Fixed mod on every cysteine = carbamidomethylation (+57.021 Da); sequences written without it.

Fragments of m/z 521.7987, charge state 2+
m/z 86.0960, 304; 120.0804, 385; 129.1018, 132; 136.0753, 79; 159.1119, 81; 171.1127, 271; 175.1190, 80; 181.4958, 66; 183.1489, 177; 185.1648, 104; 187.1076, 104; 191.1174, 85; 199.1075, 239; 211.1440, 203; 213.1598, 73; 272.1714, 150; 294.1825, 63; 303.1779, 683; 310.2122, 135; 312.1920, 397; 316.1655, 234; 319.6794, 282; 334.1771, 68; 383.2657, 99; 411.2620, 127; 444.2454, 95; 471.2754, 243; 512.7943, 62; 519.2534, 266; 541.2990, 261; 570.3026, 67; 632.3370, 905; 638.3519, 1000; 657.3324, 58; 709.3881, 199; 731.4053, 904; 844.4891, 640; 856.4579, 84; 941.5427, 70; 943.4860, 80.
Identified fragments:
86.0960	Imm-L/I
171.1127	a2
175.1190	y1
183.1489	internal PL-CO
185.1648	internal LV-CO
199.1075	b2
211.1440	internal PL
213.1598	internal LV
294.1825	b3-H2O
303.1779	y2
310.2122	internal PLV
312.1920	b3
383.2657	a4
411.2620	b4
471.2754	y8 2+
512.7943	parent-H2O 2+
519.2534	y4
632.3370	y5
731.4053	y6
844.4891	y7
941.5427	y8
Top hit: TPLVLTDQR
Match confidence: 99%
Runners-up: none found
Chemical formula: C45H79N13O15
Precursor error: +0.9 ppm
Explained intensity: 63%
Backbone bonds with an ion: 7 of 8
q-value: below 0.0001
From protein: Nucleolar protein 9 (TGME49_266400, S8EZ45)
Location: 151-159
Observed mass: 1041.583 Da

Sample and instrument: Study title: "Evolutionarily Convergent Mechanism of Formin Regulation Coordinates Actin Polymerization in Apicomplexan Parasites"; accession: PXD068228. The analysed material came from Toxoplasma gondii ME49. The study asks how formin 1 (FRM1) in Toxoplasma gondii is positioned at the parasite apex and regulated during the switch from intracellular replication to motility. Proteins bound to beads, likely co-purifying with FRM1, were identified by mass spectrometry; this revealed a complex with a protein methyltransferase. Recorded for this sample: strain: ME49; extract: in-gel tryptic digest. Protease: trypsin. MS used: Orbitrap Eclipse.